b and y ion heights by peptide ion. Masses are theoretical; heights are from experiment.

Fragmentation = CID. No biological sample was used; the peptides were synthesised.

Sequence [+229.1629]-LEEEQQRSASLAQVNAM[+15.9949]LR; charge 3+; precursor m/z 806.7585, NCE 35
601.339 = 10 = b3
730.382 = 10 = b4
786.415 = 999 = b12++
844.947 = 10 = y15++
899.978 = 10 = b14++

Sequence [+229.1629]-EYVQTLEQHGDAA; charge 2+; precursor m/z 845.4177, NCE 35
359.213 = 40 = b1
420.696 = 40 = y8++
470.199 = 120 = y5
471.220 = 10 = y9++
522.276 = 40 = b2
584.783 = 30 = y11++
598.258 = 30 = y6
621.345 = 80 = b3
666.315 = 30 = y12++
679.351 = 200 = b9++
707.862 = 200 = b10++
727.301 = 60 = y7
749.403 = 90 = b4
765.375 = 999 = b11++
800.894 = 949 = b12++
850.451 = 50 = b5
941.432 = 30 = y9
963.535 = 80 = b6
1069.491 = 20 = y10
1092.578 = 230 = b7
1168.559 = 20 = y11
1220.636 = 230 = b8
1331.623 = 30 = y12

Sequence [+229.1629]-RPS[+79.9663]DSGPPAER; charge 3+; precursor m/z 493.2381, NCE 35
175.119 = 270 = y1
193.639 = 20 = b1++
236.629 = 20 = y4++
242.166 = 20 = b2++
304.162 = 410 = y2
313.666 = 60 = y6++
325.665 = 40 = b3++
357.182 = 40 = y7++
375.199 = 70 = y3
383.178 = 240 = b4++
386.271 = 70 = b1
414.696 = 210 = y8++
426.694 = 210 = b5++
455.205 = 639 = b6++
472.251 = 999 = y4
483.324 = 100 = b2
498.195 = 20 = y9++
503.731 = 40 = b7++
546.721 = 50 = y10++
552.258 = 40 = b8++
569.304 = 230 = y5
587.776 = 290 = b9++
626.326 = 170 = y6
650.322 = 40 = b3
652.298 = 340 = b10++
713.358 = 200 = y7
828.385 = 60 = y8

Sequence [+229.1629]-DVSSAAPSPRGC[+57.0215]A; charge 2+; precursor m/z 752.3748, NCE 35
250.086 = 10 = y2
345.197 = 689 = b1
443.714 = 30 = y9++
444.266 = 320 = b2
463.208 = 20 = y4
487.230 = 20 = y10++
530.746 = 20 = y11++
531.298 = 270 = b3
560.261 = 210 = y5
580.280 = 160 = y12++
599.325 = 509 = b10++
618.330 = 380 = b4
627.836 = 90 = b11++
647.293 = 70 = y6
689.367 = 999 = b5
707.851 = 509 = b12++
760.404 = 819 = b6
815.383 = 519 = y8
857.457 = 60 = b7
886.420 = 320 = y9
944.489 = 460 = b8
973.452 = 360 = y10
1060.484 = 719 = y11
1159.552 = 579 = y12

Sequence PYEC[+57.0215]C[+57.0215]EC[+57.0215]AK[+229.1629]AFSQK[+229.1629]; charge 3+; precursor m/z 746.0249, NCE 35
376.276 = 43 = y1
390.166 = 14 = b3
504.334 = 29 = y2
550.197 = 29 = b4
583.869 = 29 = y6++
591.366 = 57 = y3
619.387 = 29 = y7++
699.402 = 29 = y8++
710.227 = 342 = b5
714.301 = 999 = b9++
738.435 = 29 = y4
763.924 = 29 = y9++
809.472 = 43 = y5
823.354 = 43 = b11++
843.939 = 29 = y10++
923.954 = 57 = y11++
930.899 = 14 = b13++
988.476 = 71 = y12++
1070.338 = 14 = b8

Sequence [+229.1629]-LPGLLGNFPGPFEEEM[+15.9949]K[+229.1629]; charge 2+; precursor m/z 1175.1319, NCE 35
343.254 = 100 = b1
376.276 = 30 = y1
440.307 = 10 = b2
497.328 = 60 = b3
523.311 = 30 = y2
610.413 = 180 = b4
652.354 = 40 = y3
654.821 = 60 = y9++
723.497 = 250 = b5
728.355 = 20 = y10++
780.518 = 80 = b6
781.396 = 60 = y4
870.429 = 10 = y13++
894.561 = 340 = b7
910.439 = 30 = y5
1004.008 = 739 = y16++
1041.629 = 699 = b8
1057.507 = 10 = y6
1138.682 = 30 = b9
1154.560 = 60 = y7
1195.704 = 60 = b10
1211.582 = 100 = y8
1308.634 = 999 = y9
1439.825 = 40 = b12
1455.703 = 170 = y10
1568.867 = 80 = b13
1569.746 = 80 = y11
1626.767 = 240 = y12
1697.910 = 70 = b14
1739.851 = 80 = y13
1826.953 = 80 = b15
1852.935 = 20 = y14
1909.957 = 40 = y15
1973.988 = 20 = b16

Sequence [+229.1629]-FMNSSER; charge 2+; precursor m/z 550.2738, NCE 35
175.119 = 363 = y1
304.162 = 45 = y2
377.239 = 250 = b1
391.194 = 45 = y3
478.226 = 182 = y4
508.279 = 386 = b2
592.269 = 136 = y5
622.322 = 318 = b3
709.354 = 318 = b4
723.309 = 409 = y6
796.386 = 363 = b5
925.429 = 999 = b6

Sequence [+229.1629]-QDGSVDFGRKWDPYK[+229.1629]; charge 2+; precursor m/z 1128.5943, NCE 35
358.229 = 70 = b1
376.276 = 250 = y1
473.256 = 999 = b2
530.277 = 20 = b3
539.339 = 80 = y2
596.301 = 20 = b9++
611.351 = 40 = y7++
617.309 = 20 = b4
636.392 = 50 = y3
639.861 = 20 = y8++
660.349 = 50 = b10++
713.396 = 110 = y9++
716.378 = 130 = b5
751.419 = 160 = y4
753.389 = 50 = b11++
770.909 = 140 = y10++
810.902 = 50 = b12++
820.443 = 170 = y11++
831.405 = 30 = b6
859.428 = 130 = b13++
863.959 = 50 = y12++
892.470 = 110 = y13++
937.498 = 100 = y5
940.960 = 519 = b14++
949.984 = 230 = y14++
978.473 = 70 = b7
1035.495 = 270 = b8
1065.593 = 589 = y6
1191.596 = 80 = b9
1221.694 = 30 = y7
1278.716 = 70 = y8
1319.691 = 70 = b10
1425.784 = 80 = y9
1505.770 = 200 = b11
1540.811 = 30 = y10
1620.797 = 10 = b12
1639.879 = 30 = y11
1783.933 = 679 = y13
1880.913 = 110 = b14
1898.960 = 80 = y14

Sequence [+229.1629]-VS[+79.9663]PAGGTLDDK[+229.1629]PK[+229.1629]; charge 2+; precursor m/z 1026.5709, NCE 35
329.239 = 20 = b1
376.276 = 120 = y1
473.328 = 150 = y2
496.237 = 60 = b2
587.366 = 20 = y6++
664.327 = 60 = b4
721.348 = 40 = b5
730.430 = 20 = y10++
778.370 = 20 = b6
778.956 = 90 = y11++
790.410 = 30 = b11++
830.586 = 719 = y3
838.937 = 70 = b12++
862.455 = 20 = y12++
879.417 = 20 = b7
945.613 = 999 = y4
992.502 = 20 = b8
1060.640 = 50 = y5
1107.528 = 240 = b9
1173.724 = 40 = y6
1222.555 = 370 = b10
1274.772 = 40 = y7
1331.793 = 50 = y8
1388.815 = 70 = y9
1459.852 = 20 = y10
1556.905 = 280 = y11
1579.813 = 40 = b11